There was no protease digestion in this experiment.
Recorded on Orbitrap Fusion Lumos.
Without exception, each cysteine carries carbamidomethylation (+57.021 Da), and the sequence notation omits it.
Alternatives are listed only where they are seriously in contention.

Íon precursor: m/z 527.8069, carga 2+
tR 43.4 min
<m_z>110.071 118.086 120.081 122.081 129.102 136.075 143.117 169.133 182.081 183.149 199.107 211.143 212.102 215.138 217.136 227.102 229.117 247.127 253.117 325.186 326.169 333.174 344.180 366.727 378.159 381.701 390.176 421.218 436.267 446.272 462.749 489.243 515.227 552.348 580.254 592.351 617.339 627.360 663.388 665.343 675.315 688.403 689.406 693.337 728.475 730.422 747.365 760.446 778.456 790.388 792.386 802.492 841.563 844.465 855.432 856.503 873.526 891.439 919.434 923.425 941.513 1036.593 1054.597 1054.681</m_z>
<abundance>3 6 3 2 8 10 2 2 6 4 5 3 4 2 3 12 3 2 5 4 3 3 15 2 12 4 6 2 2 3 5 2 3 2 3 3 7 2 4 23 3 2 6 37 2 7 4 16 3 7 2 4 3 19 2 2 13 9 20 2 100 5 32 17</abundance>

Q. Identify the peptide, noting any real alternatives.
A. LPNIKVHAY
Probability correct: 99%

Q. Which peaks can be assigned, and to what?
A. 110.07 is Imm-H, 136.08 is Imm-Y, 182.08 is y(1), 183.15 is a(2), 211.14 is b(2), 253.12 is y(2), 325.19 is b(3), 390.18 is y(3), 436.27 is internal KVHA, 462.75 is y(8)-17(2+), 489.24 is y(4), 552.35 is internal PNIKV, 617.34 is y(5), 689.41 is internal PNIKVH, 730.42 is y(6), 802.49 is b(7), 844.47 is y(7), 856.50 is b(8)-17, 873.53 is b(8), 941.51 is y(8), 1054.60 is precursor

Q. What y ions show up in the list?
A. y1, y2, y3, y4, y5, y6, y7 and y8.

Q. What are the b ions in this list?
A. b2, b3, b7 and b8.